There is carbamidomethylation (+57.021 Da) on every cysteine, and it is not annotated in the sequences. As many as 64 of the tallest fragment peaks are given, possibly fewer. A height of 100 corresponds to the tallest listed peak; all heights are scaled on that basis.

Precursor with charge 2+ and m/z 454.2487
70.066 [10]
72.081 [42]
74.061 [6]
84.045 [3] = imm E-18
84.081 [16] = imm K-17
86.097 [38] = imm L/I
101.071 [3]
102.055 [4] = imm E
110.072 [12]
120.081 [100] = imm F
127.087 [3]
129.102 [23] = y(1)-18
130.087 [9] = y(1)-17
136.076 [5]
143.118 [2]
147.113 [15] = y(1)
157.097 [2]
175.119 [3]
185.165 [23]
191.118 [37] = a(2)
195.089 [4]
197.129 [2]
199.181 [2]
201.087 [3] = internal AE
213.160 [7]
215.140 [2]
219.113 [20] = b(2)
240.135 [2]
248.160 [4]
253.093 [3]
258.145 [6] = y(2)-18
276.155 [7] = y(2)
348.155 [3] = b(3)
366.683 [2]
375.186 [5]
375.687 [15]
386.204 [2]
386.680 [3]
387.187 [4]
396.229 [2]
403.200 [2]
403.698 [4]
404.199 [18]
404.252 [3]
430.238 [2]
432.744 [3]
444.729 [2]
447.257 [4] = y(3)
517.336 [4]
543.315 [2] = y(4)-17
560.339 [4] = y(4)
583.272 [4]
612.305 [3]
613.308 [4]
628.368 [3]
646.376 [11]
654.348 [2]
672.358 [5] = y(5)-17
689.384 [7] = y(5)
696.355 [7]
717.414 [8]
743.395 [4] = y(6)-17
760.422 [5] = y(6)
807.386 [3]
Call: FAELK[+43.0058]EK - very likely, 90%
Elemental formula: C41H66N10O13; Theoretical neutral mass: 906.4811 Da; Precursor mass error: +1.9 ppm; Backbone bonds with an ion: 6 of 6; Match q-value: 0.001

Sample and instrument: Taxon: Homo sapiens. Experimental condition: treatment: bait: biotinylated LINC00955 RNA probe. The peptides come from proteins digested with trypsin. The fragmentation method was HCD, and the measurements were made on Q Exactive HF.